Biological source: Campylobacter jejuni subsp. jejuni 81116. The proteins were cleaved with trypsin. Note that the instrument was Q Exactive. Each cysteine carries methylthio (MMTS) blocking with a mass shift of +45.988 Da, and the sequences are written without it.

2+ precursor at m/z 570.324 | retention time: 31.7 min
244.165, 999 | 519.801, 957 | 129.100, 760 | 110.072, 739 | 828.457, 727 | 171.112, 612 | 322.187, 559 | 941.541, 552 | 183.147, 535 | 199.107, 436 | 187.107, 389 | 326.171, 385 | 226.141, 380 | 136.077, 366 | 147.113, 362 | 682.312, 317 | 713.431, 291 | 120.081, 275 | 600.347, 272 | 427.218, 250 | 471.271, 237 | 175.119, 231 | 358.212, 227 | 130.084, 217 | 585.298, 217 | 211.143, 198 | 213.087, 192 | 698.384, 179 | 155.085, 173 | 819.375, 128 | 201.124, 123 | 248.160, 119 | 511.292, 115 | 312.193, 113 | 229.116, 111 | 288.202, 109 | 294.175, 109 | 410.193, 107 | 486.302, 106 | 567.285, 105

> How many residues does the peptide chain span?
Residue count: 10.

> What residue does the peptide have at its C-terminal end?
It is lysine (K).

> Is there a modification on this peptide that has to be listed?
No.

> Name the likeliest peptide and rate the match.
TPLDINKNPK
P(correct): 90%
Also possible: TPIDINKNPK (prob. 5%)

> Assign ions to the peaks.
130.084,y1-NH3
147.113,y1
171.112,a2
199.107,b2
201.124,int. LD-CO
211.143,int. PL
229.116,int. LD
244.165,y2
312.193,b3
326.171,int. PLD
358.212,y3
427.218,b4
471.271,y8^2
486.302,y4
511.292,y9-NH3^2
519.801,y9^2
600.347,y5
713.431,y6
828.457,y7
941.541,y8